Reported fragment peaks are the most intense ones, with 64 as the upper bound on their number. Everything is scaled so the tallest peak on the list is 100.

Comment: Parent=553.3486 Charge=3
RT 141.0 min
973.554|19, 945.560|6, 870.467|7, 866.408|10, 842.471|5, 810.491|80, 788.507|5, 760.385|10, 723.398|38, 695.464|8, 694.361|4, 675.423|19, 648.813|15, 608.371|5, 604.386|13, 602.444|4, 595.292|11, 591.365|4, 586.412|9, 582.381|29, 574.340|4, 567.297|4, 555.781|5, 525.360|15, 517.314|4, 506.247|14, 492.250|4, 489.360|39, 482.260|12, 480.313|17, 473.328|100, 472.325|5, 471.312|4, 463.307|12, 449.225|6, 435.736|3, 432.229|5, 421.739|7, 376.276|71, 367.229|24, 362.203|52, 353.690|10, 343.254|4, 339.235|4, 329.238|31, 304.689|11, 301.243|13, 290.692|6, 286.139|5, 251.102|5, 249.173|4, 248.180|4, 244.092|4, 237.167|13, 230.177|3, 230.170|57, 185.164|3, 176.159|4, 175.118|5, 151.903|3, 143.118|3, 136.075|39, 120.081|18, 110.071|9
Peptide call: [TMT6plex]-VPVGIDYVIPK[TMT6plex]
Confidence: confident, 99%
Modified residues: a TMT 6/10/11-plex tag on the N-terminus and a TMT 6/10/11-plex tag on K11
Mass error: +1.2 ppm
Intensity explained: 52%
Bonds covered: 9 of 10
Taxon: Sus scrofa
Measured neutral mass: 1657.024 Da
Specificity: one end was not made by the enzyme
Residues whose order the peaks leave open: P2-V3
Peaks accounted for: 136.08 immonium Y, 230.17 intact tag, 237.17 y2++, 286.14 GID internal, 301.24 a1, 329.24 b1, 376.28 y1, 473.33 y2, 482.26 PVGID internal, 525.36 b3, 582.38 b4, 586.41 y3, 695.46 b5, 810.49 b6, 945.56 y6-H2O, 973.55 b7

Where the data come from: The sample was obtained from Sus scrofa domesticus. Recorded for this sample: material: lung tissue; tmt mix: control and hydrogen sulfide inhalation lung samples; fraction: fraction 4. The proteins had been digested by trypsin. Instrument: Orbitrap Fusion Lumos, HCD.